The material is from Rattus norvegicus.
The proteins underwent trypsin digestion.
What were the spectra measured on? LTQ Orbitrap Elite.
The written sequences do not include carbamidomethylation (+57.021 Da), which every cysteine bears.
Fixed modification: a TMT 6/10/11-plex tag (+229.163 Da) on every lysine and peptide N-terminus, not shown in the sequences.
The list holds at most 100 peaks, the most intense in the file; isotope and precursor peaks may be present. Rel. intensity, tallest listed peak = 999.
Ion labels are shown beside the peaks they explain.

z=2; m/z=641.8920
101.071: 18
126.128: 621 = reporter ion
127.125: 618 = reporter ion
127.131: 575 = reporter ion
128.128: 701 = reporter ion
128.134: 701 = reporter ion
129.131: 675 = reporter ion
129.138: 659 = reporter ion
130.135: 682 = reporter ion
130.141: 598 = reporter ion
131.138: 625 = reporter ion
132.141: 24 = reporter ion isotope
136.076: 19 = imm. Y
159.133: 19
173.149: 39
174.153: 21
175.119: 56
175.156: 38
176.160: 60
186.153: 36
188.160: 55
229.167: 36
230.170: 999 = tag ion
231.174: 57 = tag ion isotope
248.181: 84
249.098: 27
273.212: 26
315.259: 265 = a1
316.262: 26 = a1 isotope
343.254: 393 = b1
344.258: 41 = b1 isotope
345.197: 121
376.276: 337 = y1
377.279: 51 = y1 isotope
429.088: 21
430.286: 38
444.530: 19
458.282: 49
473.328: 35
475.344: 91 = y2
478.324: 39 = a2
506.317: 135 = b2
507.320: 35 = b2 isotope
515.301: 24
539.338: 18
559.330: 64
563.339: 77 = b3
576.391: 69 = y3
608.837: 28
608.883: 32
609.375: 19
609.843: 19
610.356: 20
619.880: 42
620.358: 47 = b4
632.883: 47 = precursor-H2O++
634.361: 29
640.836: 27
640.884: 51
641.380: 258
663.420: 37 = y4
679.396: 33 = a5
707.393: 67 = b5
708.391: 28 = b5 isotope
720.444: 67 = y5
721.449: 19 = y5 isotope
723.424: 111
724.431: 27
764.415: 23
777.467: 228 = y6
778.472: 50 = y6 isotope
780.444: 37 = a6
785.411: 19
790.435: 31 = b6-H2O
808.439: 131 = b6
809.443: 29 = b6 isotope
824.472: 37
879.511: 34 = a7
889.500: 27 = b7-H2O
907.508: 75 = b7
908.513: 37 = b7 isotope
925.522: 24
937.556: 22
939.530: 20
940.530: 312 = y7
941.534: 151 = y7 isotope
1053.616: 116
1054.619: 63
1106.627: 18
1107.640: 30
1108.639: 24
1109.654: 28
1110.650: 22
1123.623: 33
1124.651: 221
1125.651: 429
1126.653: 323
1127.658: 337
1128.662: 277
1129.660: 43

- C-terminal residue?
  K = lysine.

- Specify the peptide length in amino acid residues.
  Residue count: 8.

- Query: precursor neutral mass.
  1281.769 Da, obtained as 2 × (m/z − 1.00728).

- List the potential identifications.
  LYGGSTVK
Certainty: 99%

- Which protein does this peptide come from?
  Thioredoxin reductase 1, cytoplasmic (Txnrd1, O89049), residues 357 to 364.

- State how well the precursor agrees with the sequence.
  Compared with the calculated m/z (641.8922), the error amounts to -0.3 ppm.

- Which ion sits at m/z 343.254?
  m/z 343.254 represents b1, namely the first residue (L), charge 1+.

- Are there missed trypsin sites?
  No missed sites.